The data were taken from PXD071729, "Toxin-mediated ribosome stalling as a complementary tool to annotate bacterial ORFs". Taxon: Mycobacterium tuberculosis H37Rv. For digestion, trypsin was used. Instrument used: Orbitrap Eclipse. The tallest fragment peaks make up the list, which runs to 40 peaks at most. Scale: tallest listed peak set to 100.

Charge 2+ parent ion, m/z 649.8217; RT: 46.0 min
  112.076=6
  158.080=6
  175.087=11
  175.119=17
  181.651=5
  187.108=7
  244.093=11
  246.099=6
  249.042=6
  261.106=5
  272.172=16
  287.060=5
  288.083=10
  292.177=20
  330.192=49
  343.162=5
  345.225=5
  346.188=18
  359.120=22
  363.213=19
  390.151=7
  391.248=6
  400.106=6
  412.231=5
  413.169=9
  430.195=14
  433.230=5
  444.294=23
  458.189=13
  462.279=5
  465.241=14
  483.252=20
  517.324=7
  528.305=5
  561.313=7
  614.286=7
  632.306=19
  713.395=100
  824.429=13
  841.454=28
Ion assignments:
y1 +R 175.119
y3 +AV 345.225
y4 +V 444.294
y7 +PGD 713.395
y8 +Q 841.454
b3 +AGD 244.093
b4 +D 359.120
b5 +V 458.189
y8-NH3 824.429
a5 430.195
internal GDD 288.083
internal DVQ 343.162
Possible sequences:
  AGDDVQPGDVAVR: 99%
Modified residues: none
Matched intensity: 46%
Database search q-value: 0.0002
Protein match: Molybdopterin molybdenumtransferase 1 (moeA1, P9WJQ7)
Location: 152-164
Species: Mycobacterium tuberculosis
Residues the ladder does not order: A1-D3, P7-D9, A11-V12